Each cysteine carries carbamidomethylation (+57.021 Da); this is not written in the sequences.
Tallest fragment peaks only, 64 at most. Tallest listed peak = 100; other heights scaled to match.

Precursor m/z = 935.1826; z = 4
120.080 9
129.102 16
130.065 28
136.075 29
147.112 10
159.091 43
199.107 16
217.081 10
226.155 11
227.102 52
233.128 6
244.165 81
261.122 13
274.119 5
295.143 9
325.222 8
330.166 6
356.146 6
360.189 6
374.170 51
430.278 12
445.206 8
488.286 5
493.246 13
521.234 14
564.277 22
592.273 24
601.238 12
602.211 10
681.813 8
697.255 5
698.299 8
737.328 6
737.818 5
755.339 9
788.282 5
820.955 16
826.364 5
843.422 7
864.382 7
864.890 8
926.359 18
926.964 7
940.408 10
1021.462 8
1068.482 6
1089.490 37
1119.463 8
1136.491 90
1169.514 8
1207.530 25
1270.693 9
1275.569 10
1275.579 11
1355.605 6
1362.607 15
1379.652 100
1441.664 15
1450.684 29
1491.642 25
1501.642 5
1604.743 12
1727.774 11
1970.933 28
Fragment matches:
120.08  imm F
129.10  y1-H2O+
136.08  imm Y
147.11  y1+
159.09  imm W
199.11  internal-PE-CO
217.08  internal-SE
226.16  y2-H2O+
227.10  internal-PE
233.13  a2+
244.17  y2+
261.12  b2+
274.12  internal-WS
295.14  internal-FF
325.22  internal-PVK
330.17  internal-SEL
356.15  internal-PEE
360.19  b3+
374.17  internal-PEF
488.29  b4+
592.27  internal-PEFFA
602.21  internal-PEEMD
737.33  b12-H2O++
737.82  b12-NH3++
826.36  y7+
843.42  b7+
940.41  y8+
1089.49  b9+
1169.51  y10+
1275.57  b10+
1362.61  b11+
1379.65  y12+
1450.68  y13+
1491.64  b12+
1604.74  b13+
1970.93  y17+
Rank 1: YPVKPEEMDWSELYPEFFAPLTQNQSHDDPK
Confidence: 99%
Calculated monoisotopic mass: 3736.7032 Da; Explained intensity: 65%; Backbone bonds with an ion: 17 of 30; Neutral mass: 3736.701 Da

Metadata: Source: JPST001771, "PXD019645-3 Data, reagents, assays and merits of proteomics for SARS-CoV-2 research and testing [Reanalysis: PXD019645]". Conditions of this sample: material: cells. Proteolysis: trypsin. The instrument in this experiment was Orbitrap Fusion Lumos.